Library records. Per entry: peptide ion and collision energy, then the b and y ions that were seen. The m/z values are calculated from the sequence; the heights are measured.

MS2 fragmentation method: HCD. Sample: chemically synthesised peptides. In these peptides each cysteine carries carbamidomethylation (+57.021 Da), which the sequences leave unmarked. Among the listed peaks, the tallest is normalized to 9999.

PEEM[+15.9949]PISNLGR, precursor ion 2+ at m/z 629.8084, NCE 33
* (175.119,700) y1
* (227.103,3701) b2
* (232.140,600) y2
* (345.224,300) y3
* (356.145,3300) b3
* (378.722,900) y7^2
* (452.239,300) y8^2
* (503.181,2099) b4
* (516.761,100) y9^2
* (546.299,2300) y5
* (600.233,100) b5
* (659.383,700) y6
* (713.317,200) b6
* (756.436,9999) y7
* (903.472,1100) y8
* (1032.514,1200) y9
* (1161.557,600) y10

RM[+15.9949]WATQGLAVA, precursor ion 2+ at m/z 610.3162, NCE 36
* (189.123,1999) y2
* (260.160,200) y3
* (331.658,200) b5^2
* (395.687,200) b6^2
* (424.198,3798) b7^2
* (480.740,200) b8^2
* (490.223,200) b3
* (516.258,100) b9^2
* (561.260,900) b4
* (662.308,700) b5
* (790.366,900) b6
* (847.388,9999) b7
* (960.472,1800) b8
* (1031.509,3798) b9

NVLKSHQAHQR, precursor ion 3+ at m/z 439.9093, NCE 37
* (175.119,9701) y1
* (214.119,3100) b2
* (256.140,600) y4^2
* (303.178,2700) y2
* (327.203,1600) b3
* (388.699,4699) y6^2
* (432.215,4899) y7^2
* (440.236,6699) y3
* (496.263,4899) y8^2
* (511.274,9999) y4
* (552.805,4399) y9^2
* (639.332,9701) y5
* (776.391,6098) y6
* (863.423,8798) y7

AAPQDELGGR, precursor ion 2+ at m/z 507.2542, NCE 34
* (143.081,600) b2
* (175.119,300) y1
* (232.140,100) y2
* (289.162,1000) y3
* (387.691,300) y7^2
* (402.246,1100) y4
* (436.217,9999) y8^2
* (471.736,100) y9^2
* (531.289,1500) y5
* (646.315,5600) y6
* (774.374,3701) y7
* (871.427,2400) y8

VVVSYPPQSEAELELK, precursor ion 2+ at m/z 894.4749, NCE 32
* (147.113,400) y1
* (199.144,3601) b2
* (260.197,600) y2
* (298.213,800) b3
* (385.245,700) b4
* (389.239,100) y3
* (502.324,500) y4
* (572.298,900) y10^2
* (620.825,7001) y11^2
* (631.366,200) y5
* (702.403,400) y6
* (831.446,200) y7
* (918.478,600) y8
* (1046.536,400) y9
* (1143.589,1899) y10
* (1240.642,9999) y11
* (1403.705,500) y12
* (1490.737,700) y13
* (1589.806,300) y14

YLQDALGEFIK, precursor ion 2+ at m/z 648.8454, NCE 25
* (147.113,1200) y1
* (260.197,500) y2
* (277.155,5600) b2
* (405.213,1999) b3
* (407.265,1100) y3
* (510.772,4199) y9^2
* (520.240,900) b4
* (536.308,600) y4
* (567.314,1400) y10^2
* (591.277,900) b5
* (593.329,5600) y5
* (704.361,600) b6
* (706.413,3100) y6
* (777.451,2500) y7
* (890.425,200) b8
* (892.477,7099) y8
* (1020.536,9999) y9
* (1037.494,300) b9
* (1133.620,900) y10
* (1150.578,200) b10

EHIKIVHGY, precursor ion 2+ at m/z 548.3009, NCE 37
* (182.081,1522) y1
* (267.109,9999) b2
* (376.162,8041) y3
* (380.193,2827) b3
* (415.250,109) y7^2
* (429.253,217) b7^2
* (457.764,543) b8^2
* (475.230,1848) y4
* (483.780,1087) y8^2
* (508.288,435) b4
* (588.314,870) y5
* (621.372,652) b5
* (716.409,2717) y6
* (720.440,326) b6
* (829.493,2065) y7
* (857.499,109) b7

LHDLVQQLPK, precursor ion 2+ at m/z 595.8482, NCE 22
* (244.166,3750) y2
* (251.150,7914) b2
* (357.250,417) y3
* (366.177,1666) b3
* (479.261,1250) b4
* (485.308,417) y4
* (539.306,7084) y9^2
* (578.330,5000) b5
* (613.367,1666) y5
* (706.388,417) b6
* (712.435,1666) y6
* (825.519,1666) y7
* (834.447,833) b7
* (940.546,9999) y8
* (947.531,3332) b8